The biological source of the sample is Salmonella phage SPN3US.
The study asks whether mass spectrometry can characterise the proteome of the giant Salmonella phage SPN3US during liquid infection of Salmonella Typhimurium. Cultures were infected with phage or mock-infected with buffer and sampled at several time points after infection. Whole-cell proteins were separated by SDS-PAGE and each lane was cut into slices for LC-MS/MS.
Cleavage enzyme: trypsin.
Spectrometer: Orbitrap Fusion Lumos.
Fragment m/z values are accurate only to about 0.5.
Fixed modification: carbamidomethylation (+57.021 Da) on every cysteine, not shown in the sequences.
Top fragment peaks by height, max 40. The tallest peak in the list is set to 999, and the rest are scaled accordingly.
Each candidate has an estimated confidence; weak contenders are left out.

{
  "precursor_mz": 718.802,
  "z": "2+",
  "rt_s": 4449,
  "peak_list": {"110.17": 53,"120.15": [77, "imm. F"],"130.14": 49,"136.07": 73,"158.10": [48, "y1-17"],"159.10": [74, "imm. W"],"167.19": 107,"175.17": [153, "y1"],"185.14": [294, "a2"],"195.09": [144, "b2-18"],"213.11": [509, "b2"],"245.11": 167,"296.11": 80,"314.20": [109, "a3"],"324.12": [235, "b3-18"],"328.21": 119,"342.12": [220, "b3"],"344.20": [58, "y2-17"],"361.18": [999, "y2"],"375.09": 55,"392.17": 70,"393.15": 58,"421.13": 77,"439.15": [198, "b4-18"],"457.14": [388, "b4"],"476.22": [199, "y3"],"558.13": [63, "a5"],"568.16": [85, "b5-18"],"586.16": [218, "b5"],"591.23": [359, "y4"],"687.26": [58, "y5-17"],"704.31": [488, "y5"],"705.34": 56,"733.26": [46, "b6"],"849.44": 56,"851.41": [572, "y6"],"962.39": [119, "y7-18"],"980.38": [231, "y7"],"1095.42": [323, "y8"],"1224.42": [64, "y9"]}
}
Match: (+26.02)-EGEDEFLDDWR
Est. probability: 0.85
Calculated mass: 1435.5892 Da; Neutral mass: 1435.589 Da; Order not fixed by the main ion series: E1-G2